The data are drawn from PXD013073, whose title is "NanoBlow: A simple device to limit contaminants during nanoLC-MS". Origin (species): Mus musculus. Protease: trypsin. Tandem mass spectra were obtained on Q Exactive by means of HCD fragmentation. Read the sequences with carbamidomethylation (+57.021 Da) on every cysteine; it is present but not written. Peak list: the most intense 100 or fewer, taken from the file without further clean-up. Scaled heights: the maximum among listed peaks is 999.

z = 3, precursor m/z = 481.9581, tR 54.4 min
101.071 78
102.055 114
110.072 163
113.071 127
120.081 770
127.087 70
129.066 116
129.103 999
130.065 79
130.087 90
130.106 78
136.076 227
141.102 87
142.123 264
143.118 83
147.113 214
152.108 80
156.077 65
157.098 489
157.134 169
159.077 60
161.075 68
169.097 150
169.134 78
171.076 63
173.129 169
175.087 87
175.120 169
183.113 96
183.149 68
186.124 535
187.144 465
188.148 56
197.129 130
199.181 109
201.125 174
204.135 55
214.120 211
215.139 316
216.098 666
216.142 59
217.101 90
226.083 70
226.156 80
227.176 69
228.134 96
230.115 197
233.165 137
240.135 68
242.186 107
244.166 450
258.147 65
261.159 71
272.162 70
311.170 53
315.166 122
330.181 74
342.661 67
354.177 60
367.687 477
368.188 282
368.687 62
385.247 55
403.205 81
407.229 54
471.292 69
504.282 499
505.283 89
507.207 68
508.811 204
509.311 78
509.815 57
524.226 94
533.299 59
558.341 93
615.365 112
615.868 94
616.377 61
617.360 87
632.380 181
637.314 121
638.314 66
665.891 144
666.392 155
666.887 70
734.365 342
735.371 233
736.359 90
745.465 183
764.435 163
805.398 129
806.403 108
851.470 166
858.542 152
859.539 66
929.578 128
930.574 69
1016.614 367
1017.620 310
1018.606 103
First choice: ITNVSAIIKPYPK (prob. 0.99)
Modifications: none
Elemental formula: C68H114N16O18
Mass error: +1.9 ppm
Intensity explained: 41%
Bonds covered: 12 of 12
Taxon: Mus musculus
Precursor neutral mass: 1442.852 Da
Fragment ions: y1-H2O 129.103 | y1-NH3 130.087 | y1-H2O isotope 130.106 | Imm-Y 136.076 | y1 147.113 | a2 187.144 | a2 isotope 188.148 | b2-H2O 197.129 | b2 215.139 | b2 isotope 216.142 | y2-H2O 226.156 | int. VSA-H2O 240.135 | y2 244.166 | int. VSA 258.147 | int. SAI 272.162 | b3-H2O 311.170 | int. TNV 315.166 | int. SAII 385.247 | y3 407.229 | y4 504.282 | y4 isotope 505.283 | y9++ 508.811 | y9++ isotope 509.311 | y9++ 2nd isotope 509.815 | y10++ 558.341 | y11++ 615.365 | y11++ isotope 615.868 | y5 632.380 | y12++ 665.891 | y12++ isotope 666.392 | y6 745.465 | y7 858.542 | y7 isotope 859.539 | y8 929.578 | y8 isotope 930.574 | y9 1016.614 | y9 isotope 1017.620